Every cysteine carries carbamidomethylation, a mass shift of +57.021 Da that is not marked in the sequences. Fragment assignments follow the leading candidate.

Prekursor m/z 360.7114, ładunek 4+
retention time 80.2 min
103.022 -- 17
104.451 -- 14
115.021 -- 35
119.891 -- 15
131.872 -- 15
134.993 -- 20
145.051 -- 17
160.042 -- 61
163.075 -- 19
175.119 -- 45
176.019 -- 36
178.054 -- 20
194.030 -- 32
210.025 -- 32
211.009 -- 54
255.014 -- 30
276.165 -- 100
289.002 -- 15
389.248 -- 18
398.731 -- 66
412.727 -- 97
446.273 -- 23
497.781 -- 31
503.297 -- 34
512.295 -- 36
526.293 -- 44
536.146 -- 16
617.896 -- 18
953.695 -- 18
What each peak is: 175.119 -> y1+ | 276.165 -> y2+ | 389.248 -> y3+ | 446.273 -> y4+ | 503.297 -> y5+ | 412.727 -> b6++ | 497.781 -> b8++ | 526.293 -> b9++
Rank 1: WRRVPELGGITR, 99%
Mods: none
Molecular formula: C64H106N22O16
Monoisotopic mass: 1438.8157 Da
Precursor neutral mass: 1438.816 Da
Order not fixed by the main ion series: W1-E6

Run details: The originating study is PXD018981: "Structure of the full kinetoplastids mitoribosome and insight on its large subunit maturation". Organisms in this study: Leishmania tarentolae and Trypanosoma cruzi cruzi. Proteins precipitated in cold ammonium acetate/methanol, digested with trypsin, analysed by nanoLC-MS/MS on a Q Exactive Plus with EASY-nanoLC 1000, label-free. The protease here was trypsin.